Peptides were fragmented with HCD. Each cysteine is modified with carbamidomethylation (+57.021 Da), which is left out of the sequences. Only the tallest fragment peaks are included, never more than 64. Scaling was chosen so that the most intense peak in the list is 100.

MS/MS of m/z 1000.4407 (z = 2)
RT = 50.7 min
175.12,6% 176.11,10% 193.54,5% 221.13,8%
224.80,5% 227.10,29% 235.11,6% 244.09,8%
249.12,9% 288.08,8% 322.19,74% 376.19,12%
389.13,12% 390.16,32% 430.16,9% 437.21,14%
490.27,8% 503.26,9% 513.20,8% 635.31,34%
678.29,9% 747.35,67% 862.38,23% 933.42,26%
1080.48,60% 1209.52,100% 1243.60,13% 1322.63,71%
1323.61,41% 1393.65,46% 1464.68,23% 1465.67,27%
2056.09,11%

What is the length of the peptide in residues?
17 residues in total.

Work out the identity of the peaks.
175.12 is y1, 221.13 is a2, 244.09 is internal-GDA, 249.12 is b2, 288.08 is internal-DGD, 322.19 is y2, 389.13 is internal-TDGD, 437.21 is y3, 747.35 is y5, 862.38 is y6, 933.42 is y7, 1080.48 is y8, 1209.52 is y9, 1322.63 is y10, 1393.65 is y11, 1464.68 is y12

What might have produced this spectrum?
FTDGDAALEFADFYDFR, probability 99%

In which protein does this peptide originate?
Cytoplasmic 60S subunit biogenesis factor ZNF622 (ZNF622, Q969S3), residues 334 to 350.

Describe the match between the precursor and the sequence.
With a calculated m/z of 1000.4391, the error comes to +1.6 ppm.

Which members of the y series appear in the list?
y1, y2, y3, y5, y6, y7, y8, y9, y10, y11 and y12.

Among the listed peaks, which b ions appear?
b2.